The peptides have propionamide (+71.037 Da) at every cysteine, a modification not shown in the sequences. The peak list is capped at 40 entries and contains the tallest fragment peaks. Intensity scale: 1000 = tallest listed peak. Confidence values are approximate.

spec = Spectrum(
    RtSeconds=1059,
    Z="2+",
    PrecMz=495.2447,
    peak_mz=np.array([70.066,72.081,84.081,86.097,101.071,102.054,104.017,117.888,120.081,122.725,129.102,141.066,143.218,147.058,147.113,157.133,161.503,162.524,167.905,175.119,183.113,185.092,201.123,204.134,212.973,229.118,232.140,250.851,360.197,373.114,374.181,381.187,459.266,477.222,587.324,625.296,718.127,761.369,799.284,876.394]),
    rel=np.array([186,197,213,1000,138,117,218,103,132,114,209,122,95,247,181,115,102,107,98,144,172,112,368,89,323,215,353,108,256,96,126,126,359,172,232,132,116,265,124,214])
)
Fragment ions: imm(L/I) 86.10 | a2 201.12 | y4 459.27 | y2 232.14 | y6 761.37 | y3 360.20 | y5 587.32 | b2 229.12 | y7 876.39 | imm(V) 72.08 | y1 175.12 | imm(Q) 101.07 | y6²⁺ 381.19
Proposed peptides:
1) LDCQVQGR, 0.99
Modified residues: only the fixed ones
Elemental formula: C39H68N14O14S
Precursor error: -1.2 ppm
Intensity explained: 50%
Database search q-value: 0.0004
Protein: Neural cell adhesion molecule L1 (L1CAM, A0A3Q1MLS9)
Protein positions: 490-497
Observed mass: 988.475 Da

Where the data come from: The sample was taken from Bos taurus. Sample conditions: strain: German Holstein; material: kidney cortex and medulla; medium: total mixed ration, 15% crude protein. Digestion was done with trypsin. The spectra were recorded on Q Exactive HF.